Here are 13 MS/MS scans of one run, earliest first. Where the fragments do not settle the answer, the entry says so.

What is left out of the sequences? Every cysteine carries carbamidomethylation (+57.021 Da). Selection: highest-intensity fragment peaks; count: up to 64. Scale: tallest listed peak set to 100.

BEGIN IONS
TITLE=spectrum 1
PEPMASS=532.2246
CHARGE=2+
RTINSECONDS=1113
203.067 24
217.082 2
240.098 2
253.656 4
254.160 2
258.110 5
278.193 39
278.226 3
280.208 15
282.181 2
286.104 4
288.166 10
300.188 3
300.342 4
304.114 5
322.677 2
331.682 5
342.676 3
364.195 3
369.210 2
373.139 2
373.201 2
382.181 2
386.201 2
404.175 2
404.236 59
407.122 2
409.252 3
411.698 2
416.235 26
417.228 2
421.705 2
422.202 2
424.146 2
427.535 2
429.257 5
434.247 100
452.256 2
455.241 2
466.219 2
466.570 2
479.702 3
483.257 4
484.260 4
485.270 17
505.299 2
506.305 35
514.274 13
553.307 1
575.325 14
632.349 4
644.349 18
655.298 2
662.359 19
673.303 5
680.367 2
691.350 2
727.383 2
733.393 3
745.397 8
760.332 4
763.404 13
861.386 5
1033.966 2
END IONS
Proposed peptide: SDTSS[+79.9663]PEVR[+6.0201]
Match probability: 99%
Alternative assignments: nothing close
Mass error: +1.9 ppm; Intensity explained: 32%; Bonds covered: 6 of 8; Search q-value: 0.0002; Observed mass: 1062.435 Da
Peak labels:
| m/z | ion |
|---|---|
| 280.208 | y2 |
| 409.252 | y3 |
| 506.305 | y4 |
| 253.656 | y4^2 |
| 673.303 | y5 |
| 760.332 | y6 |
| 861.386 | y7 |
| 203.067 | b2 |
| 304.114 | b3 |
| 575.325 | y5-98 |
| 655.298 | y5-18 |
| 288.166 | y5-98^2 |
| 662.359 | y6-98 |
| 331.682 | y6-98^2 |
| 763.404 | y7-98 |
| 479.702 | y8-18^2 |
| 286.104 | b3-18 |
| 373.139 | b4-18 |

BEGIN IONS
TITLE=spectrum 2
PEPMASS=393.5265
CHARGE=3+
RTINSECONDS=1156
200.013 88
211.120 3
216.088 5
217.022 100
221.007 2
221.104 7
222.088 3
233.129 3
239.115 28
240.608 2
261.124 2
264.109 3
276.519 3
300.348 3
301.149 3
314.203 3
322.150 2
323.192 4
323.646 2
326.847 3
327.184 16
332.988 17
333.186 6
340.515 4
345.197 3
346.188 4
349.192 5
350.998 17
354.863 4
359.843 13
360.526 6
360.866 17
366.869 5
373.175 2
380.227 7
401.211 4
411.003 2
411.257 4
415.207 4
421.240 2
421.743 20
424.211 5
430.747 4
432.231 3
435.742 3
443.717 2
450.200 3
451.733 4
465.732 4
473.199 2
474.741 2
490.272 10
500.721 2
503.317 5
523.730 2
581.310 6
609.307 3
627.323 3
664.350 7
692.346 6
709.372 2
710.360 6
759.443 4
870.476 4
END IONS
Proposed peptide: THT[+79.9663]GER[+6.0201]PYK[+4.0251]
Match probability: 99%
Alternative assignments: nothing close
Mass error: +4.3 ppm; Intensity explained: 24%; Bonds covered: 5 of 8; Observed mass: 1177.558 Da
Peak labels:
| m/z | ion |
|---|---|
| 314.203 | y2 |
| 411.257 | y3 |
| 759.443 | y6 |
| 380.227 | y6^2 |
| 359.843 | y8^3 |
| 239.115 | b2 |
| 421.743 | y7-98^2 |
| 490.272 | y8-98^2 |
| 221.104 | b2-18 |
| 322.150 | b3-98 |
| 465.732 | b8-98^2 |
| 211.120 | a2 |
| 360.866 | precursor-98^3 |
| 349.192 | int(GER[+6.0201]) |

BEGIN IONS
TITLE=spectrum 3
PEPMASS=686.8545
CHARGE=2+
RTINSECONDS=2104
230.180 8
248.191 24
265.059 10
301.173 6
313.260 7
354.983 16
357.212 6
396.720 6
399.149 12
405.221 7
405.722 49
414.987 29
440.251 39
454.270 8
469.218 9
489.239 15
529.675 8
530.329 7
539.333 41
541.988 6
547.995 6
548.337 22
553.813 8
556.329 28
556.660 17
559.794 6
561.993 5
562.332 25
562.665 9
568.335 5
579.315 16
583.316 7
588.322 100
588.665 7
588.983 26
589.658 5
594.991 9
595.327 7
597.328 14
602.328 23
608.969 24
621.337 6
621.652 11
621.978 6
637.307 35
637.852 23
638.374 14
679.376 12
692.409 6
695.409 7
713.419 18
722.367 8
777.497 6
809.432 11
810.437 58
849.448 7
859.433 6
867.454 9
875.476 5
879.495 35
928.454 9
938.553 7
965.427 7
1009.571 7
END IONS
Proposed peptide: VS[+79.9663]PAGGTLDDK[+4.0251]PK[+4.0251]
Match probability: 55%
Alternative assignments: nothing close
Observed mass: 1371.694 Da
Peak labels:
| m/z | ion |
|---|---|
| 248.191 | y2 |
| 938.553 | y9 |
| 1009.571 | y10 |
| 553.813 | y11^2 |
| 637.307 | y12^2 |
| 230.180 | y2-18 |
| 588.322 | y12-98^2 |
| 637.852 | precursor-98^2 |

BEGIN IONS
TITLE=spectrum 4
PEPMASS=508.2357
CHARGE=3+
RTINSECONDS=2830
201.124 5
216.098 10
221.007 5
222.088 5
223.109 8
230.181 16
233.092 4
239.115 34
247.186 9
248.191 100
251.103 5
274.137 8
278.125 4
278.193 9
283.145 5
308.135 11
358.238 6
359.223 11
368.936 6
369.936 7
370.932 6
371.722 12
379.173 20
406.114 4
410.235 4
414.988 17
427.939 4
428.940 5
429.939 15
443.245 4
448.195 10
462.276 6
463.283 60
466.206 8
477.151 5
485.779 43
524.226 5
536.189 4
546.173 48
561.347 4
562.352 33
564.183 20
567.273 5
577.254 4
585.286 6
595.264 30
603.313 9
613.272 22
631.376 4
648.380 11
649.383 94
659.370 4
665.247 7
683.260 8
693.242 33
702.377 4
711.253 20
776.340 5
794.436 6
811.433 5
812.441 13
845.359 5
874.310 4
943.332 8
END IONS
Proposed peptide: THS[+79.9663]ASFYSVSQPK[+4.0251]
Match probability: 98%
Alternative assignments: nothing close
Mass error: +3.3 ppm; Intensity explained: 68%; Bonds covered: 9 of 12; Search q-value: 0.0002; Observed mass: 1521.685 Da
Peak labels:
| m/z | ion |
|---|---|
| 248.191 | y2 |
| 463.283 | y4 |
| 562.352 | y5 |
| 649.383 | y6 |
| 812.441 | y7 |
| 239.115 | b2 |
| 406.114 | b3 |
| 477.151 | b4 |
| 564.183 | b5 |
| 711.253 | b6 |
| 874.310 | b7 |
| 230.181 | y2-18 |
| 358.238 | y3-18 |
| 359.223 | y3-17 |
| 631.376 | y6-18 |
| 794.436 | y7-18 |
| 308.135 | b3-98 |
| 379.173 | b4-98 |
| 466.206 | b5-98 |
| 546.173 | b5-18 |
| 613.272 | b6-98 |
| 693.242 | b6-18 |
| 776.340 | b7-98 |
| 943.332 | b8-18 |
| 536.189 | a5 |
| 683.260 | a6 |
| 216.098 | int(SQ) |
| 223.109 | int(YS-28) |
| 233.092 | int(YS-18) |
| 251.103 | int(YS) |

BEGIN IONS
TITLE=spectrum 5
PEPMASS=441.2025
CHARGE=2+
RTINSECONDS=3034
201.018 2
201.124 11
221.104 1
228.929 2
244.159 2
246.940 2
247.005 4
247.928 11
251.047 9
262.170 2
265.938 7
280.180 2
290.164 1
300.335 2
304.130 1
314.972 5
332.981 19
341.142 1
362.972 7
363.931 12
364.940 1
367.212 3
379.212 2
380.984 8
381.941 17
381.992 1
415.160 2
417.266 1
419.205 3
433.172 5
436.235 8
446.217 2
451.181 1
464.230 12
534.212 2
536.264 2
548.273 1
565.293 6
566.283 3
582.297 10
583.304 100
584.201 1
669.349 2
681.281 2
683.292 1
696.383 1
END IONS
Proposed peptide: SIFS[+79.9663]SEK[+4.0251]
Match probability: 90%
Alternative assignments: SIFSS[+79.9663]EK[+4.0251] - 5%
The doubt is over which residue is modified.
Mass error: +2.6 ppm; Intensity explained: 44%; Bonds covered: 4 of 6; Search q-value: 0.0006; Observed mass: 880.390 Da
Peak labels for the leading candidate:
| m/z | ion |
|---|---|
| 280.180 | y2 |
| 367.212 | y3 |
| 534.212 | y4 |
| 681.281 | y5 |
| 341.142 | y5^2 |
| 201.124 | b2 |
| 262.170 | y2-18 |
| 436.235 | y4-98 |
| 583.304 | y5-98 |
| 696.383 | y6-98 |

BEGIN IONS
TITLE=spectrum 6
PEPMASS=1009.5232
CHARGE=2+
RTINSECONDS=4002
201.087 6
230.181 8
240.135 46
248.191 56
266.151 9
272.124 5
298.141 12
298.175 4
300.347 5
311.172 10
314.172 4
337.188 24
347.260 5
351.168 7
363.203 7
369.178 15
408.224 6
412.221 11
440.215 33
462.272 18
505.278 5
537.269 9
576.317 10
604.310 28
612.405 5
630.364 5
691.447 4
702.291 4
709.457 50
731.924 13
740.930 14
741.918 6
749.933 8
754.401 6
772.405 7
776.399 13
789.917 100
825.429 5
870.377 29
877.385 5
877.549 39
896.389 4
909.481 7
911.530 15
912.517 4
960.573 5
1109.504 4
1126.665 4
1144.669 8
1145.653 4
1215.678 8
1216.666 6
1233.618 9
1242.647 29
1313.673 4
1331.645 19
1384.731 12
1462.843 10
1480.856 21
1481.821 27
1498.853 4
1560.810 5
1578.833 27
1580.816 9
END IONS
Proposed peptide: AEPAAPPAAPST[+79.9663]PAPPPAVPK[+4.0251]
Match probability: 85%
Alternative assignments: AEPAAPPAAPS[+79.9663]TPAPPPAVPK[+4.0251] - 15%
The doubt is over which residue is modified.
Mass error: +4.7 ppm; Intensity explained: 68%; Bonds covered: 13 of 20; Observed mass: 2017.032 Da
Peak labels for the leading candidate:
| m/z | ion |
|---|---|
| 248.191 | y2 |
| 347.260 | y3 |
| 612.405 | y6 |
| 709.457 | y7 |
| 877.549 | y9 |
| 1242.647 | y12 |
| 1313.673 | y13 |
| 1384.731 | y14 |
| 1578.833 | y16 |
| 789.917 | y16^2 |
| 825.429 | y17^2 |
| 909.481 | y19^2 |
| 201.087 | b2 |
| 298.141 | b3 |
| 369.178 | b4 |
| 440.215 | b5 |
| 537.269 | b6 |
| 776.399 | b9 |
| 230.181 | y2-18 |
| 1144.669 | y12-98 |
| 1480.856 | y16-98 |
| 1560.810 | y16-18 |
| 740.930 | y16-98^2 |
| 351.168 | b4-18 |
| 412.221 | a5 |
| 240.135 | int(PAA) |
| 266.151 | int(APP) |
| 337.188 | int(PAAP) |
| 363.203 | int(PAPP) |
| 462.272 | int(PPPAV) |
| 505.278 | int(PAAPPA) |

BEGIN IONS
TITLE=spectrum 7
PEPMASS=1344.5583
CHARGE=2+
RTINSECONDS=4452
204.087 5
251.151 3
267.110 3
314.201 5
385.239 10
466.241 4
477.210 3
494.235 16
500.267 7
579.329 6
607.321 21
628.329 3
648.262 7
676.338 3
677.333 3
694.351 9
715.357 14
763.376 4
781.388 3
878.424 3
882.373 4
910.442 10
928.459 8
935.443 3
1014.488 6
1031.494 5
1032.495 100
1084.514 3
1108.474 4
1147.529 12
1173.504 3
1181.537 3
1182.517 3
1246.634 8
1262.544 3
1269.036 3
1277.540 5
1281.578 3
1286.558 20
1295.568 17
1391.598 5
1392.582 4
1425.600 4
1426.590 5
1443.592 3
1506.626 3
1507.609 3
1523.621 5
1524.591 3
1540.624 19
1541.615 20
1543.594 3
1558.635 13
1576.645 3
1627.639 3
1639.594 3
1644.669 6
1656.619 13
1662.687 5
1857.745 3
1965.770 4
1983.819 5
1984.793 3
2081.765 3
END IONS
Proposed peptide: NLEHLSSFSS[+79.9663]DEDDPGYSQDAYK[+4.0251]
Match probability: 55%
Alternative assignments: NLEHLSSFS[+79.9663]SDEDDPGYSQDAYK[+4.0251] - 40%
The doubt is over which residue is modified.
Observed mass: 2687.102 Da
Peak labels for the leading candidate:
| m/z | ion |
|---|---|
| 314.201 | y2 |
| 385.239 | y3 |
| 500.267 | y4 |
| 628.329 | y5 |
| 715.357 | y6 |
| 878.424 | y7 |
| 935.443 | y8 |
| 1032.495 | y9 |
| 1147.529 | y10 |
| 1262.544 | y11 |
| 1391.598 | y12 |
| 1506.626 | y13 |
| 2081.765 | y18 |
| 494.235 | b4 |
| 607.321 | b5 |
| 694.351 | b6 |
| 781.388 | b7 |
| 928.459 | b8 |
| 1656.619 | b14 |
| 1014.488 | y9-18 |
| 1662.687 | y15-98 |
| 1983.819 | y18-98 |
| 477.210 | b4-17 |
| 676.338 | b6-18 |
| 677.333 | b6-17 |
| 763.376 | b7-18 |
| 910.442 | b8-18 |
| 1084.514 | b10-98 |
| 1443.592 | b13-98 |
| 1558.635 | b14-98 |
| 1639.594 | b14-17 |
| 466.241 | a4 |
| 579.329 | a5 |
| 1295.568 | precursor-98^2 |
| 251.151 | int(HL) |
| 267.110 | int(EH) |
| 648.262 | int(PGYSQD) |

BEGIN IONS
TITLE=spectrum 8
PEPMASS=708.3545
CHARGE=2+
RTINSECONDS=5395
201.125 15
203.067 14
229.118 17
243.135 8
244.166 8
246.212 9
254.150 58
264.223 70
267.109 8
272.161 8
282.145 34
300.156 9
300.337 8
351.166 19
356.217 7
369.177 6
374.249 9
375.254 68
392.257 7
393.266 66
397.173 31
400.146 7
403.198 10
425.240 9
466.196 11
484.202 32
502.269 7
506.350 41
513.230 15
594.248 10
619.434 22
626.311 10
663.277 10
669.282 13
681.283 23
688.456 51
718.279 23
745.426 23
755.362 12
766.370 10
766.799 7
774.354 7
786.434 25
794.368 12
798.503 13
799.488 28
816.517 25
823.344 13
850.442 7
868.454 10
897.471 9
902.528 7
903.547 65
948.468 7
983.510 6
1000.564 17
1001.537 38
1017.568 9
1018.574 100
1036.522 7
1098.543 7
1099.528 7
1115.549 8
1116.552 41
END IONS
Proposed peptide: EGIDSQS[+79.9663]LIELK[+4.0251]
Match probability: 99%
Alternative assignments: nothing close
Mass error: +3.5 ppm; Intensity explained: 61%; Bonds covered: 6 of 11; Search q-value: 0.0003; Observed mass: 1414.694 Da
Peak labels:
| m/z | ion |
|---|---|
| 264.223 | y2 |
| 393.266 | y3 |
| 506.350 | y4 |
| 619.434 | y5 |
| 786.434 | y6 |
| 1116.552 | y9 |
| 300.156 | b3 |
| 246.212 | y2-18 |
| 375.254 | y3-18 |
| 688.456 | y6-98 |
| 816.517 | y7-98 |
| 897.471 | y7-17 |
| 903.547 | y8-98 |
| 983.510 | y8-18 |
| 1018.574 | y9-98 |
| 1098.543 | y9-18 |
| 1099.528 | y9-17 |
| 282.145 | b3-18 |
| 397.173 | b4-18 |
| 484.202 | b5-18 |
| 272.161 | a3 |
| 201.125 | int(ID-28) |
| 203.067 | int(DS) |
| 229.118 | int(ID) |
| 243.135 | int(IE) |
| 356.217 | int(LIE) |

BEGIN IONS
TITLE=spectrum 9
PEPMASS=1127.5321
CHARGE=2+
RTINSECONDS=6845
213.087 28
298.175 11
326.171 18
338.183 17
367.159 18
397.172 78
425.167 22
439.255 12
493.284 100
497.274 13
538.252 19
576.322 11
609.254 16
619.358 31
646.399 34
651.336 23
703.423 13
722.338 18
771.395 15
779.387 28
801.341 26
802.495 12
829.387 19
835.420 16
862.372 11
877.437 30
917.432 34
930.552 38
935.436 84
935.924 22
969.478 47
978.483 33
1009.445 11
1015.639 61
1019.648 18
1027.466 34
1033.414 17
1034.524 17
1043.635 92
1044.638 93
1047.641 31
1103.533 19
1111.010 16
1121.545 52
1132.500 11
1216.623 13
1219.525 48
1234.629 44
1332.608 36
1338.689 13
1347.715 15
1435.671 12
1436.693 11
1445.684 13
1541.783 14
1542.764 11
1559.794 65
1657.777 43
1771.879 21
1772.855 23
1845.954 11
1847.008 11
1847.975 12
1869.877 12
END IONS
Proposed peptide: SLPSPDPDILSVSS[+79.9663]CPALYR
Match probability: 65%
Alternative assignments: SLPSPDPDILSVS[+79.9663]SCPALYR - 35%
The doubt is over which residue is modified.
Observed mass: 2253.050 Da
Peak labels for the leading candidate:
| m/z | ion |
|---|---|
| 338.183 | y2 |
| 619.358 | y5 |
| 779.387 | y6 |
| 1033.414 | y8 |
| 1132.500 | y9 |
| 1219.525 | y10 |
| 1332.608 | y11 |
| 1445.684 | y12 |
| 1657.777 | y14 |
| 829.387 | y14^2 |
| 1869.877 | y16 |
| 935.436 | y16^2 |
| 1027.466 | y18^2 |
| 298.175 | b3 |
| 1034.524 | y9-98 |
| 1121.545 | y10-98 |
| 1234.629 | y11-98 |
| 1347.715 | y12-98 |
| 1559.794 | y14-98 |
| 1771.879 | y16-98 |
| 978.483 | y18-98^2 |
| 326.171 | int(PDI) |
| 397.172 | int(PSPD) |
| 425.167 | int(PDPD) |
| 439.255 | int(PDIL) |
| 538.252 | int(PDPDI) |
| 609.254 | int(PSPDPD) |
| 651.336 | int(PDPDIL) |

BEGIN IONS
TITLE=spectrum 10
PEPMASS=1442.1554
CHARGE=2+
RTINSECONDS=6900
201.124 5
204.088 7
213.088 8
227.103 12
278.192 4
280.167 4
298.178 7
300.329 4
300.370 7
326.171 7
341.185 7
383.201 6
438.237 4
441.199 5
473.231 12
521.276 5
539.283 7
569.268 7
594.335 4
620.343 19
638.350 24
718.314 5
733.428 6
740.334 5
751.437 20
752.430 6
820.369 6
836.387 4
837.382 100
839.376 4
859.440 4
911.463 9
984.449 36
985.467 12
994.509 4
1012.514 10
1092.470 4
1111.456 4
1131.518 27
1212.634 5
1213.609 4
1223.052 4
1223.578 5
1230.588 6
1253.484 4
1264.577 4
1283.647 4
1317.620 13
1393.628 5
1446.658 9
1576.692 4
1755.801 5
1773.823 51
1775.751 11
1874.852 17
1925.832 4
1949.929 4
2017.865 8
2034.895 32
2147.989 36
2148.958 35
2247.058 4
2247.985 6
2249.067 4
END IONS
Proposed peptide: SLGT[+79.9663]PTVICTPTEESVFFPGNGESDR[+6.0201]
Match probability: 90%
Alternative assignments: nothing close
Mass error: +6.4 ppm; Intensity explained: 67%; Bonds covered: 16 of 25; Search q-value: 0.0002; Observed mass: 2882.296 Da
Peak labels:
| m/z | ion |
|---|---|
| 383.201 | y3 |
| 569.268 | y5 |
| 740.334 | y7 |
| 837.382 | y8 |
| 984.449 | y9 |
| 1131.518 | y10 |
| 1230.588 | y11 |
| 1317.620 | y12 |
| 1446.658 | y13 |
| 1773.823 | y16 |
| 1874.852 | y17 |
| 2034.895 | y18 |
| 2147.989 | y19 |
| 2247.058 | y20 |
| 1223.052 | y22^2 |
| 201.124 | b2 |
| 820.369 | y8-17 |
| 1755.801 | y16-18 |
| 2017.865 | y18-17 |
| 1264.577 | y23-98^2 |
| 341.185 | b4-98 |
| 438.237 | b5-98 |
| 539.283 | b6-98 |
| 638.350 | b7-98 |
| 718.314 | b7-18 |
| 751.437 | b8-98 |
| 911.463 | b9-98 |
| 1012.514 | b10-98 |
| 1092.470 | b10-18 |
| 280.167 | int(PTV-18) |
| 298.178 | int(PTV) |

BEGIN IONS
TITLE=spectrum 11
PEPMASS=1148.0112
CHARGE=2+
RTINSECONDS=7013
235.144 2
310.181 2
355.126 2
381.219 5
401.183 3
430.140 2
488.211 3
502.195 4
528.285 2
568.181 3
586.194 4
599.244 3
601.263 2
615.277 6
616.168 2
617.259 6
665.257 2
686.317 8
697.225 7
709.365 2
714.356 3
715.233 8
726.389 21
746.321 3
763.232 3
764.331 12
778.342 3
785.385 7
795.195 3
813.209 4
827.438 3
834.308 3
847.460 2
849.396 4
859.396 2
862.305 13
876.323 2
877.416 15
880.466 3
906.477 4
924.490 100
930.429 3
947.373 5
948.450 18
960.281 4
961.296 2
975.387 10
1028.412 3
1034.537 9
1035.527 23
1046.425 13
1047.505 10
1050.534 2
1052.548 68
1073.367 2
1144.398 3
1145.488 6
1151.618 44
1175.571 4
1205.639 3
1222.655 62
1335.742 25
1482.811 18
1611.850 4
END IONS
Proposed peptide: VYS[+79.9663]S[+79.9663]SEFLAVQPTPTFAER[+6.0201]
Match probability: 50%
Alternative assignments: VYS[+79.9663]SS[+79.9663]EFLAVQPTPTFAER[+6.0201] - 20%; VY[+79.9663]SS[+79.9663]SEFLAVQPTPTFAER[+6.0201] - 15%; VY[+79.9663]SSS[+79.9663]EFLAVQPTPTFAER[+6.0201] - 5%
The doubt is over which residue is modified.
Observed mass: 2294.008 Da
Peak labels for the leading candidate:
| m/z | ion |
|---|---|
| 310.181 | y2 |
| 381.219 | y3 |
| 528.285 | y4 |
| 726.389 | y6 |
| 827.438 | y7 |
| 924.490 | y8 |
| 1052.548 | y9 |
| 1151.618 | y10 |
| 1222.655 | y11 |
| 1335.742 | y12 |
| 1482.811 | y13 |
| 1611.850 | y14 |
| 430.140 | b3 |
| 813.209 | b6 |
| 960.281 | b7 |
| 1073.367 | b8 |
| 1144.398 | b9 |
| 709.365 | y6-17 |
| 906.477 | y8-18 |
| 1034.537 | y9-18 |
| 1035.527 | y9-17 |
| 1205.639 | y11-17 |
| 586.194 | b5-98 |
| 715.233 | b6-98 |
| 795.195 | b6-18 |
| 862.305 | b7-98 |
| 975.387 | b8-98 |
| 1046.425 | b9-98 |
| 1145.488 | b10-98 |
| 235.144 | a2 |

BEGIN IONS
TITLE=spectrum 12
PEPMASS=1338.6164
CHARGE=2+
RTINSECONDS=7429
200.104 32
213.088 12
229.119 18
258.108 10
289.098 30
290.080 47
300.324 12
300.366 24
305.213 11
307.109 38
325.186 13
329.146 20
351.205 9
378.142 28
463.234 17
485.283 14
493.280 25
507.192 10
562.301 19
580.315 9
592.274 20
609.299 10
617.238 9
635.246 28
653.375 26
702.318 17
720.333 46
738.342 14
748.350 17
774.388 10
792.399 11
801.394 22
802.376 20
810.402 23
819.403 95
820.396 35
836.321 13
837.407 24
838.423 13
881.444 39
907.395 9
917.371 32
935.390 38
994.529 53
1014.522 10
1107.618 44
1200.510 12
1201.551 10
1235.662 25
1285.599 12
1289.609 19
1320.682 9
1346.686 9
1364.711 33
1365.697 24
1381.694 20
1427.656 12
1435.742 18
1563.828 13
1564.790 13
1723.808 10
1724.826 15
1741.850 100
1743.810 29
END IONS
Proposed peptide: EGASS[+79.9663]PVQVPGPVAASTEALLQEAQC
Match probability: 70%
Alternative assignments: EGAS[+79.9663]SPVQVPGPVAASTEALLQEAQC - 15%
The doubt is over which residue is modified.
Observed mass: 2675.218 Da
Peak labels for the leading candidate:
| m/z | ion |
|---|---|
| 307.109 | y2 |
| 378.142 | y3 |
| 507.192 | y4 |
| 635.246 | y5 |
| 1741.850 | y17 |
| 258.108 | b3 |
| 836.321 | b8 |
| 935.390 | b9 |
| 1285.599 | b13 |
| 1427.656 | b15 |
| 289.098 | y2-18 |
| 290.080 | y2-17 |
| 617.238 | y5-18 |
| 1723.808 | y17-18 |
| 1724.826 | y17-17 |
| 738.342 | b8-98 |
| 837.407 | b9-98 |
| 917.371 | b9-18 |
| 907.395 | a9 |
| 1289.609 | precursor-98^2 |
| 325.186 | int(PVQ) |
| 329.146 | int(QEA) |
| 351.205 | int(VPGP) |
| 493.280 | int(PGPVAA) |

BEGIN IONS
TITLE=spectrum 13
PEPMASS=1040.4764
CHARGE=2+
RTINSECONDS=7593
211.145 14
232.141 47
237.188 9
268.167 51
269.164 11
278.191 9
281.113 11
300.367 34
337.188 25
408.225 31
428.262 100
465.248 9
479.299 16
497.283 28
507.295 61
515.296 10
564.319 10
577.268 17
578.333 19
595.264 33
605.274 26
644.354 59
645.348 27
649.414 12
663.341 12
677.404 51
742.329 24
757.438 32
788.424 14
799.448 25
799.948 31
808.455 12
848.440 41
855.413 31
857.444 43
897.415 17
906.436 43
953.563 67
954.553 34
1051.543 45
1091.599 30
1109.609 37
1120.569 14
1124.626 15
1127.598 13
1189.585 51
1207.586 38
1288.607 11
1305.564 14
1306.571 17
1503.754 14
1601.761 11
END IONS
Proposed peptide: GLPLGS[+79.9663]AVSS[+79.9663]PVLFS[+79.9663]PVGR
Match probability: 98%
Alternative assignments: nothing close
Mass error: +6.6 ppm; Intensity explained: 56%; Bonds covered: 9 of 18; Observed mass: 2078.938 Da
Peak labels:
| m/z | ion |
|---|---|
| 232.141 | y2 |
| 428.262 | y4 |
| 595.264 | y5 |
| 742.329 | y6 |
| 855.413 | y7 |
| 1051.543 | y9 |
| 1305.564 | y11 |
| 268.167 | b3 |
| 605.274 | b6 |
| 497.283 | y5-98 |
| 644.354 | y6-98 |
| 757.438 | y7-98 |
| 953.563 | y9-98 |
| 1120.569 | y10-98 |
| 1207.586 | y11-98 |
| 906.436 | y17-98^2 |
| 507.295 | b6-98 |
| 578.333 | b7-98 |
| 677.404 | b8-98 |
| 211.145 | int(LP) |
| 1306.571 | y11 iso1 |

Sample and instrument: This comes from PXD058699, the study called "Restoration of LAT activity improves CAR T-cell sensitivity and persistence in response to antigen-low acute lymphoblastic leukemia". Sample origin: Homo sapiens. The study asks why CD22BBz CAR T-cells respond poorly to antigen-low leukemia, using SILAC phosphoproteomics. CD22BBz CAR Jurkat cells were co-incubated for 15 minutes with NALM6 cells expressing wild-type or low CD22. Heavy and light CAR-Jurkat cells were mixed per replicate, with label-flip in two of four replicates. SDS/TCEP lysis, SP3 digestion with Lys-C/trypsin, TiO2 then Fe-NTA phosphopeptide enrichment, high-pH C18 fractionation into 12 concatenated fractions; SILAC (light/medium/heavy) analysed on Q Exactive HF-X. Recorded for this sample: strain: Jurkat (CD22BBz CAR clone) co-incubated with NALM6; material: cells; time: 15 min co-incubation; extract: phosphopeptides (TiO2 and Fe-NTA enrichment); fraction: high pH fraction 11. The digesting enzyme was trypsin. Acquired on Q Exactive HF-X with HCD.